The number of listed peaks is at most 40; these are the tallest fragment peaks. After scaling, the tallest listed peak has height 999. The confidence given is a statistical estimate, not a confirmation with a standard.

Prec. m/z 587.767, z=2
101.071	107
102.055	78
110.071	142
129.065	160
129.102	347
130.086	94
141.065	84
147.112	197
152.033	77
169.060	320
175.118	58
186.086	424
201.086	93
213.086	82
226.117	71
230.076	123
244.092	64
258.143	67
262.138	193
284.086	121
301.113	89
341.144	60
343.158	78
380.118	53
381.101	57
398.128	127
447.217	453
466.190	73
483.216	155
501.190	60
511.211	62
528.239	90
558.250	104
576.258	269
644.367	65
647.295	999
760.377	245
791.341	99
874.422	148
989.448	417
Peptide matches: {"PDQASSNAEQK": "possible, 55%"}
Precursor neutral mass: 1173.519 Da
Peak annotations: 101.071 (Q immonium), 102.055 (E immonium), 129.102 (y1-H2O), 130.086 (y1-NH3), 147.112 (y1), 213.086 (b2), 258.143 (y2-NH3), 341.144 (b3)

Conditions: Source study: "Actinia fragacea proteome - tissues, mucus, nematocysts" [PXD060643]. Source species: Actinia fragacea. Sample conditions: extract: SDT buffer protein extract, trypsin digest. Digested with trypsin. Fragmentation: HCD; instrument: Q Exactive HF.